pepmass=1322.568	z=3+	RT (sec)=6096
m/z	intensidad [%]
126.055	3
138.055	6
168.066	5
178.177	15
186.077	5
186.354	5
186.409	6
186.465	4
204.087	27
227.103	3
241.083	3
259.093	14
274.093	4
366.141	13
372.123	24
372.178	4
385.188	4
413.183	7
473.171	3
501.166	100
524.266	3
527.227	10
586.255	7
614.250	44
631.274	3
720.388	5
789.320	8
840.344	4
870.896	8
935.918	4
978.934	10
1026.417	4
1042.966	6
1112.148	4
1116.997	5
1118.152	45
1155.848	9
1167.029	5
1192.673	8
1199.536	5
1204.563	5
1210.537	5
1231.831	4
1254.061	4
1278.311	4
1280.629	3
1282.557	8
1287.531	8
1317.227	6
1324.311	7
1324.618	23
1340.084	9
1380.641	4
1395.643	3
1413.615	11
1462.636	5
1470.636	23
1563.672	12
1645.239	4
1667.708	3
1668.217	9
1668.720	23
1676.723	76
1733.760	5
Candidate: C[Pyro-carbamidomethyl]VEELPEWNFDGSSTFQSEGSNSDM[Oxidation]YLHPVAMFR, probability 70%; none of these, probability 30%
Fragment assignments: 524.266 y4 | 720.388 y6 +PV | 1280.629 y10 | 870.896 y15²⁺ | 978.934 y17²⁺ +SE | 1042.966 y18²⁺ +Q | 1167.029 y20²⁺ +TF | 1210.537 y21²⁺ +S | 1254.061 y22²⁺ +S | 1282.557 y23²⁺ +G | 1340.084 y24²⁺ +D | 1413.615 y25²⁺ +F | 1470.636 y26²⁺ +N | 1563.672 y27²⁺ +W | 1676.723 y29²⁺ +PE | 372.123 b3 +C[Pyro-carbamidomethyl]VE | 501.166 b4 +E | 614.250 b5 +L | 840.344 b7 +PE | 1026.417 b8 +W | 1287.531 b10 +NF | 1667.708 y29-H2O²⁺ | 1668.217 y29-NH3²⁺ | 473.171 a4 | 586.255 a5 | 227.103 internal PE | 241.083 internal EE-H2O | 259.093 internal EE | 372.178 internal EEL | 413.183 internal PEW | 527.227 internal PEWN | 789.320 internal PEWNFD | 1668.720 y29-NH3²⁺ 13C

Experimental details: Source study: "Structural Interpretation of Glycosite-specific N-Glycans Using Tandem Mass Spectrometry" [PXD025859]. Proteins reduced (DTT), alkylated (iodoacetamide), trypsin digested twice, desalted on C18/HLB; intact glycopeptides enriched by Oasis MAX and/or ZIC-HILIC in different orders; some treated with exoglycosidases; LC-MS/MS on Orbitrap Fusion Lumos with stepped collision energy. The sample: organism: Mus musculus; material: brain; treatment: untreated; extract: MAX glycopeptide enrichment. Peptides were generated by digestion with trypsin. Acquired on Orbitrap Fusion Lumos with HCD.